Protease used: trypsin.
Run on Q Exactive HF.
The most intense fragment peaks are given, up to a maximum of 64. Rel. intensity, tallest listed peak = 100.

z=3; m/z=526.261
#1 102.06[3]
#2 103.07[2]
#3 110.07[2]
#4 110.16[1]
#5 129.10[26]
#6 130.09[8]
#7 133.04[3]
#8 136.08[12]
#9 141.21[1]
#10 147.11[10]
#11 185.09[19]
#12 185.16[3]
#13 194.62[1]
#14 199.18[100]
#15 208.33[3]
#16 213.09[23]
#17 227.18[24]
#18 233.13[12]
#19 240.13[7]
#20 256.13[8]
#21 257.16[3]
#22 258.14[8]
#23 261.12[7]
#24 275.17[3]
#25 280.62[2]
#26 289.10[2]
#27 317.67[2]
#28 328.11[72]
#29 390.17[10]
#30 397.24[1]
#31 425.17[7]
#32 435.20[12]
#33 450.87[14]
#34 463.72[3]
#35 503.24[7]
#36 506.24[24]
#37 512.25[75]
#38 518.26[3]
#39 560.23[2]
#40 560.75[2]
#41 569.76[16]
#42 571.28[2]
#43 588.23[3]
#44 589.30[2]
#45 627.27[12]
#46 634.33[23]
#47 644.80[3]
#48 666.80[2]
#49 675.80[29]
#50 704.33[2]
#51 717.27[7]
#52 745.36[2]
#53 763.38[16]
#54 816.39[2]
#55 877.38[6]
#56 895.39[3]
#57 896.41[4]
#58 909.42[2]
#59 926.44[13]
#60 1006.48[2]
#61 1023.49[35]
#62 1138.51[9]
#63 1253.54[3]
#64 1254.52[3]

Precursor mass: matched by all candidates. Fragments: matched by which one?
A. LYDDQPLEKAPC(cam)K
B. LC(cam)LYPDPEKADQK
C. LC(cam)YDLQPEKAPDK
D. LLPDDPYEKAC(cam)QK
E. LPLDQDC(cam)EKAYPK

D, sequence LLPDDPYEKAC(cam)QK.

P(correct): 99%
Assigned peaks:
102.06,E immonium
129.10,y1-H2O
130.09,y1-NH3
133.04,C(cam) immonium
136.08,Y immonium
147.11,y1
185.09,int. PD-CO
199.18,a2
213.09,int. PD
227.18,b2
233.13,int. PY-CO
257.16,y2-H2O
258.14,y2-NH3
261.12,int. PY
275.17,y2
289.10,int. C(cam)Q
317.67,y5++
328.11,int. PDD
390.17,int. PYE
425.17,int. PDDP
435.20,y3
450.87,y11+++
463.72,y7++
503.24,y8-H2O++
506.24,y4
512.25,y8++
518.26,int. PYEK
560.75,y9-H2O++
569.76,y9++
588.23,int. PDDPY
627.27,y10++
634.33,y5
666.80,y11-H2O++
675.80,y11++
717.27,int. PDDPYE
745.36,y6-H2O
763.38,y6
909.42,y7-NH3
926.44,y7
1023.49,y8
1138.51,y9
1253.54,y10